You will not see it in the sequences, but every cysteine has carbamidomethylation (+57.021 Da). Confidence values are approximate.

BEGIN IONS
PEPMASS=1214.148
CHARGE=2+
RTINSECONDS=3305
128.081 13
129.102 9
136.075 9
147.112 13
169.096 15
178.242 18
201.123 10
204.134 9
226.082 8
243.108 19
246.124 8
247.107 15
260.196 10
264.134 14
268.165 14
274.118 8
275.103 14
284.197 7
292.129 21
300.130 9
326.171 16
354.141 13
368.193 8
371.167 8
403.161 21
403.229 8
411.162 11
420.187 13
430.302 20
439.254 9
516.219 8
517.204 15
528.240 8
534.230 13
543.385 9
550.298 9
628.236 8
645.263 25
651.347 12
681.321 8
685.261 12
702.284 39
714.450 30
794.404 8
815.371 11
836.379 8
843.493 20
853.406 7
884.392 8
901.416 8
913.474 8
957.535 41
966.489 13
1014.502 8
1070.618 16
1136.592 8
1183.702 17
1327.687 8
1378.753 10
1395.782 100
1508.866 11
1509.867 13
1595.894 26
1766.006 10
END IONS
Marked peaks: y1-18 at 129.10, imm. Y at 136.08, y1 at 147.11, internal-LS at 201.12, internal-QN at 243.11, y2 at 260.20, a2 at 264.13, b2-18 at 274.12, b2-17 at 275.10, internal-LGL at 284.20, b2 at 292.13, internal-NQG at 300.13, internal-LPD at 326.17, internal-QNQ at 371.17, b3-17 at 403.16, b3 at 420.19, y4 at 430.30, internal-LPDL at 439.25, b4-18 at 516.22, b4-17 at 517.20, b4 at 534.23, y5 at 543.39, b5-17 at 645.26, b6-17 at 702.28, y7 at 714.45, b7-17 at 815.37, y8 at 843.49, b8-18 at 901.42, y9 at 957.54, b9-18 at 1014.50, y10 at 1070.62, y11 at 1183.70, y13-17 at 1378.75, y13 at 1395.78, y14 at 1508.87, y14 isotope at 1509.87, y15 at 1595.89, y17 at 1766.01
Peptide candidates: {"QYQNQGLSLPDLINEGNLGLIK": "99%"}
Modified residues: none
Formula: C107H175N29O35
Theoretical neutral mass: 2426.2805 Da
Matched intensity: 71%
Bonds covered: 16 of 21
Stretches of unproven order: Q1-Y2, G6-L7, P10-D11, G16-N17, G19-L20

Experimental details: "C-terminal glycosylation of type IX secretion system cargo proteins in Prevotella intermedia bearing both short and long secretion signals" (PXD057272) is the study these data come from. Species sampled: Prevotella intermedia ATCC 25611 = DSM 20706. Recorded for this sample: strain: ATCC 25611; medium: brain-heart infusion and tryptic soy broth with hemin, vitamin K and cysteine; time: 24 h growth. The enzyme used for digestion was trypsin. Source instrument: Orbitrap Fusion Lumos.